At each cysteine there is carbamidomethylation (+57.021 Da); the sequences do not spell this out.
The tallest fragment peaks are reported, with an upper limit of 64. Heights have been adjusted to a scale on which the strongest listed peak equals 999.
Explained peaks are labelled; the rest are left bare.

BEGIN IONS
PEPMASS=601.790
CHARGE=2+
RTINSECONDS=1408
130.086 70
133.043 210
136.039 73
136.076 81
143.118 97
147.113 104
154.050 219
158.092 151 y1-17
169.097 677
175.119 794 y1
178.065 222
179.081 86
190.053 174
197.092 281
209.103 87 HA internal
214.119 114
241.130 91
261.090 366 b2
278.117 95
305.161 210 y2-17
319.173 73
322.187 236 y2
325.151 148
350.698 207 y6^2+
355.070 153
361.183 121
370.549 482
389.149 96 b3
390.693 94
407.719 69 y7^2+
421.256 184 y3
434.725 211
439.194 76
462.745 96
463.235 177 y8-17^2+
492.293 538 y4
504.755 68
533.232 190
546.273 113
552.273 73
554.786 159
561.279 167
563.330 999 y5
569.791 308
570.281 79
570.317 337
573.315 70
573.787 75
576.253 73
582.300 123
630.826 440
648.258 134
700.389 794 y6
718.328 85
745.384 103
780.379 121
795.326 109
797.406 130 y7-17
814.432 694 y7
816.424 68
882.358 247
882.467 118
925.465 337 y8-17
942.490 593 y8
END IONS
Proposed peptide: (ac)-SMQNHAAVFR
Est. probability: 99%
Modified residues: acetylation on the N-terminus
Molecular formula: C51H79N17O15S
Calculated mass: 1201.5662 Da
Organism: Homo sapiens
Order not shown by the fragments: S1-M2

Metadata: This one is from Homo sapiens. Conditions of this sample: clinical group: histologically normal; time: fetal; material: heart; extract: SDS-PAGE gel protein fractionation; method: gel fractionation, LTQ Orbitrap Velos; fraction: 13. Protease used: trypsin. Fragmentation | HCD.